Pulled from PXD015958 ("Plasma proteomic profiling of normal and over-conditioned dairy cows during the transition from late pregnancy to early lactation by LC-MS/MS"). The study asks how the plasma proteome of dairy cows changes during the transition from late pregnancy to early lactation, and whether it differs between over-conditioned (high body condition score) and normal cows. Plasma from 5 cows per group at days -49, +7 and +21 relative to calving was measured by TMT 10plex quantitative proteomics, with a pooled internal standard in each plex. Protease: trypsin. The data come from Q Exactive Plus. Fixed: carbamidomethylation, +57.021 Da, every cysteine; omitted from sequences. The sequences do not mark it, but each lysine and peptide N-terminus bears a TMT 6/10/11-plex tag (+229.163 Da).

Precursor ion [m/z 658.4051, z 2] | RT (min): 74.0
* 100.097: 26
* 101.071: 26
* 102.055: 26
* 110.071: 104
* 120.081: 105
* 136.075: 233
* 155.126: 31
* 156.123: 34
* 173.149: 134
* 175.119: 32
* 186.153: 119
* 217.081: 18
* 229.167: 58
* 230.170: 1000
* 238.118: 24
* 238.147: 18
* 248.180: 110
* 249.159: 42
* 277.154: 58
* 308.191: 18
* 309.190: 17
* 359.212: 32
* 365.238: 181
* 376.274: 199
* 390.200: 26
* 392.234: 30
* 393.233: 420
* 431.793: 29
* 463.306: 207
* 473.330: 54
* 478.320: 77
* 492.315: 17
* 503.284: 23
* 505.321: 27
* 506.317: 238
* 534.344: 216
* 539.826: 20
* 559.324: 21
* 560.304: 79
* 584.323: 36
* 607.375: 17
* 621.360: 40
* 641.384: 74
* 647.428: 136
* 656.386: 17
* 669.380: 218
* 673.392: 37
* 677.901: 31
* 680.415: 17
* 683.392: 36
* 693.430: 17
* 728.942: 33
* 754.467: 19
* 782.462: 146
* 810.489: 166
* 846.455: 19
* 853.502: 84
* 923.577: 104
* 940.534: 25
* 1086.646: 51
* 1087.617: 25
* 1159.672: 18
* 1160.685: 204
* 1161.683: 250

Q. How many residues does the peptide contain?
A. Residue count: 7.

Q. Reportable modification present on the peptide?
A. No.

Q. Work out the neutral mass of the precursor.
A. Using (m/z − 1.00728) × 2, the mass is 1314.796 Da.

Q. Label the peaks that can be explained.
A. y1 +K (376.274) | y2 +S (463.306) | y3 +A (534.344) | y4 +L (647.428) | y5 +Y (810.489) | y6 +L (923.577) | b1 +Y (393.233) | b2 +L (506.317) | b3 +Y (669.380) | b4 +L (782.462) | b5 +A (853.502) | b6 +S (940.534) | a1 (365.238) | a2 (478.320) | a3 (641.384) | a4 (754.467) | internal LY-CO (249.159) | internal LY (277.154) | Y immonium (136.075) | cleaved tag (230.170)

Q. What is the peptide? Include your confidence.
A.
* YLYLASK: 99%

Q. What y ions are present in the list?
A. y1, y2, y3, y4, y5 and y6.